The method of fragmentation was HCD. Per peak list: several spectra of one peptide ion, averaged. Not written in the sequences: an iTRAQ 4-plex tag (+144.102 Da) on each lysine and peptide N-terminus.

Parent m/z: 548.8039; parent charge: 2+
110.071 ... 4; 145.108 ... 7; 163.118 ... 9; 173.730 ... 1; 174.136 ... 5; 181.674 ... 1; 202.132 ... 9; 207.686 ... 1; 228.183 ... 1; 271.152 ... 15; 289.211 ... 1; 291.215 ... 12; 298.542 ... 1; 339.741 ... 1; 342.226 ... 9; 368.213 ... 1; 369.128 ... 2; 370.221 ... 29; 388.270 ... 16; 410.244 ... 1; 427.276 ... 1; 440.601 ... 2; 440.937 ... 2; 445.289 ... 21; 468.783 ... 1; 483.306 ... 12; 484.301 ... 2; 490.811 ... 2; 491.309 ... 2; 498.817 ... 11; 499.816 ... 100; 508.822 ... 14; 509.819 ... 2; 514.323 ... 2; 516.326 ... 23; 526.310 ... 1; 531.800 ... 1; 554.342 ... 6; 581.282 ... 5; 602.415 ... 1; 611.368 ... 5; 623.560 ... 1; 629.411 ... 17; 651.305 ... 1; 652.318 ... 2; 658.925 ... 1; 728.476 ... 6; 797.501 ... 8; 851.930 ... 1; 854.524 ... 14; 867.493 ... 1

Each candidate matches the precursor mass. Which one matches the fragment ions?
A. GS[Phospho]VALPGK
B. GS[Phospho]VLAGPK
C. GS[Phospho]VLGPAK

The answer is B, GS[Phospho]VLAGPK.

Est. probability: 0.99
Ion assignments: {"291.215": "y(1)", "388.270": "y(2)", "445.289": "y(3)", "516.326": "y(4)", "629.411": "y(5)", "728.476": "y(6)", "202.132": "b(1)", "369.128": "b(2)", "581.282": "b(4)", "652.318": "b(5)", "427.276": "y(3)-18", "797.501": "y(7)-98", "271.152": "b(2)-98", "370.221": "b(3)-98", "483.306": "b(4)-98", "554.342": "b(5)-98", "611.368": "b(6)-98", "174.136": "a(1)", "499.816": "prec-98(2+)", "145.108": "tag ion", "484.301": "b(4)-98 iso1"}